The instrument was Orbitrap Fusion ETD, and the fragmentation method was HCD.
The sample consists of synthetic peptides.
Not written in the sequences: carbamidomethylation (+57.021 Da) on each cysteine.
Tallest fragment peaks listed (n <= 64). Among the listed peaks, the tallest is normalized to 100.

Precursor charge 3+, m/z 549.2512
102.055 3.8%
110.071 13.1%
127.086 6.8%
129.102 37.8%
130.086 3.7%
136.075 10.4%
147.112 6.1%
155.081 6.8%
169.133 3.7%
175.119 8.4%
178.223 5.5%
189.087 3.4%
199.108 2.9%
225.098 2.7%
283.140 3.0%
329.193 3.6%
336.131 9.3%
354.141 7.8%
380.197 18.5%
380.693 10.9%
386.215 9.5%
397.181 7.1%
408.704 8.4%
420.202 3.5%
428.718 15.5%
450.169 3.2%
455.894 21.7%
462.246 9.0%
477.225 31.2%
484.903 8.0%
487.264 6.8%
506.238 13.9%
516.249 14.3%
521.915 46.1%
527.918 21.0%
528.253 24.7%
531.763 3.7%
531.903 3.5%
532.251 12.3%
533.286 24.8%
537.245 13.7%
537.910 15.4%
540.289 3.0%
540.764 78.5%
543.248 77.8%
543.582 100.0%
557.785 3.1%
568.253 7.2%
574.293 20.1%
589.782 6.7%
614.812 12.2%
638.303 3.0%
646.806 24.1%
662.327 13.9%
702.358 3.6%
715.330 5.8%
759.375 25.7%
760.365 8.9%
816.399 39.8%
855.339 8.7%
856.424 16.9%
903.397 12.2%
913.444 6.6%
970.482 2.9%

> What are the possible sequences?
ESHNM[Oxidation]SKGPEATWR, secure, 99%

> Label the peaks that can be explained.
175.119 → y1
462.246 → y3
533.286 → y4
662.327 → y5
759.375 → y6
380.197 → y6^2
816.399 → y7
408.704 → y7^2
589.782 → y10^2
646.806 → y11^2
715.330 → y12^2
477.225 → y12^3
506.238 → y13^3
354.141 → b3
557.785 → y10-64^2
614.812 → y11-64^2
638.303 → y11-17^2
336.131 → b3-18
450.169 → b4-18
102.055 → a1
189.087 → a2
527.918 → precursor-64^3
543.248 → precursor-18^3
543.582 → precursor-17^3
127.086 → int GP-28
155.081 → int GP
225.098 → int SH
110.071 → imm. H
380.693 → y6^2 iso1
528.253 → precursor-64^3 iso1
760.365 → y6 iso1